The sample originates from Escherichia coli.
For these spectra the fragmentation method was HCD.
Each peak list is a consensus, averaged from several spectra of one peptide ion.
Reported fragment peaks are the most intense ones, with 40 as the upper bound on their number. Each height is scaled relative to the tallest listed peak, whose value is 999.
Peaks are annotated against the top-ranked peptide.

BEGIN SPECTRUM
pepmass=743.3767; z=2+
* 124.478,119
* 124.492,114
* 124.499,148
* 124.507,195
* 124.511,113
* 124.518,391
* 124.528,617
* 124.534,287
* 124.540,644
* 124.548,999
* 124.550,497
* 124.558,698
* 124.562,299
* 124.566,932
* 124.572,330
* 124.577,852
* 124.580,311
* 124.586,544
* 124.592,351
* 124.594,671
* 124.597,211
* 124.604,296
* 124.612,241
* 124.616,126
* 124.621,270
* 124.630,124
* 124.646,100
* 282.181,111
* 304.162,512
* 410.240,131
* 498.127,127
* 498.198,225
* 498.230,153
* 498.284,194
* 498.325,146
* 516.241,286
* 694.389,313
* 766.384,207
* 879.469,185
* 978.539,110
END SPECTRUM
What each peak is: 282.18 (b3-H3PO4+), 304.16 (y2+), 410.24 (b4-H3PO4+), 498.23 (y4-H2O+), 516.24 (y4+), 694.39 (prec-H3PO4++), 766.38 (y6+), 879.47 (y7+), 978.54 (y8+)
Suggested sequence: S(ph)VLQVLHIPDER
Probability: 0.99
Modifications: phosphorylation on S1
Intensity explained: 15%
Bonds covered: 5 of 11
Organism: Escherichia coli